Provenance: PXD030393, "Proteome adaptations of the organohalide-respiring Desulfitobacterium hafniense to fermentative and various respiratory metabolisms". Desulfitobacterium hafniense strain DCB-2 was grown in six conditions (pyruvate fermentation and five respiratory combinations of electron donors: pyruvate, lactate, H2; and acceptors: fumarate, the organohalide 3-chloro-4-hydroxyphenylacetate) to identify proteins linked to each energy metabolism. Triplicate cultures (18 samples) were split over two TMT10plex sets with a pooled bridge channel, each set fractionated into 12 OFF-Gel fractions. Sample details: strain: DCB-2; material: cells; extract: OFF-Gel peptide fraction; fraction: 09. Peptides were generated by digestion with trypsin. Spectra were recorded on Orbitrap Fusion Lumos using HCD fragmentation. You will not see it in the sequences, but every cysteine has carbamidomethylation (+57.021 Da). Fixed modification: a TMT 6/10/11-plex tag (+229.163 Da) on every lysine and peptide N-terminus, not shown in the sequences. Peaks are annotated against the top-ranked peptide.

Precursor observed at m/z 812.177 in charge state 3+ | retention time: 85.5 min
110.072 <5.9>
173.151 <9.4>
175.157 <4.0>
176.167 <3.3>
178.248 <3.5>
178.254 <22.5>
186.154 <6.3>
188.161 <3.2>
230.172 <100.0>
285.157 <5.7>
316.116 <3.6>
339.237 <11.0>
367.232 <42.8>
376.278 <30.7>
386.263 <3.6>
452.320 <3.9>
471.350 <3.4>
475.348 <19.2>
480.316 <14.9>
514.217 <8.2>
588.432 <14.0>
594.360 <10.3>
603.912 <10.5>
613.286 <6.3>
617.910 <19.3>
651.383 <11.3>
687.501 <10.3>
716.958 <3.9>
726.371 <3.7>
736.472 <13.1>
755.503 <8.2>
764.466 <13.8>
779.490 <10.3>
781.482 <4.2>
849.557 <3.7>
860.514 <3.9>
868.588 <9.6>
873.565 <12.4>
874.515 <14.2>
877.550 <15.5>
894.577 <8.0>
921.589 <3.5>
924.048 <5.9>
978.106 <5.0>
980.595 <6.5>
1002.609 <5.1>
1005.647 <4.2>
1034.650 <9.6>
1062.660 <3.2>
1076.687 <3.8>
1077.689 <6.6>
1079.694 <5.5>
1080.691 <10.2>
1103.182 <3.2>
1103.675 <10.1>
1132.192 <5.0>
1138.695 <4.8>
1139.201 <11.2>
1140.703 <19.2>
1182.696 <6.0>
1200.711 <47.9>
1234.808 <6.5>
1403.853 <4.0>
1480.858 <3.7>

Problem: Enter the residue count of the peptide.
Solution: Residues: 16.

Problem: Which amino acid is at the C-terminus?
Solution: K, that is, lysine.

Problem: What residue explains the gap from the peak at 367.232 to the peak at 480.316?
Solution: The match is leucine or isoleucine (L/I): gap 113.084, residue mass 113.084.

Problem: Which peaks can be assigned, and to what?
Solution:
376.278 → y1 +K
475.348 → y2 +V
588.432 → y3 +I
687.501 → y4 +V
873.565 → y6 +GE
1002.609 → y7 +E
1200.711 → y9 +PT
779.490 → y10(2+) +K
978.106 → y14(2+)
1034.650 → y15(2+) +I
367.232 → b1 +H
480.316 → b2 +I
594.360 → b3 +N
651.383 → b4 +G
764.466 → b5 +L
877.550 → b6 +L
1234.808 → b7 +K
617.910 → b7(2+)
716.958 → b9(2+) +PT
781.482 → b10(2+) +E
874.515 → b12(2+) +GE
924.048 → b13(2+) +V
980.595 → b14(2+) +I
1182.696 → y9-18
339.237 → a1
452.320 → a2
736.472 → a5
849.557 → a6
285.157 → internal-ING
316.116 → internal-EGE
471.350 → internal-LK
514.217 → internal-PTEGE
613.286 → internal-PTEGEV
110.072 → immonium H
230.172 → whole tag

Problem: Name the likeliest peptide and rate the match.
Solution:
1) HINGLLKPTEGEVIVK 99%

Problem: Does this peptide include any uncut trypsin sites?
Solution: No missed cleavages.

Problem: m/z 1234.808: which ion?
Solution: The peak at m/z 1234.808 is the ion b7, which here means the first 7 residues (HINGLLK), charge 1+.

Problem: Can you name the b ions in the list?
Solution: b1, b2, b3, b4, b5, b6, b7, b9, b10, b12, b13 and b14.

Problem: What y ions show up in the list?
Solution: y1, y2, y3, y4, y6, y7, y9, y10, y14 and y15.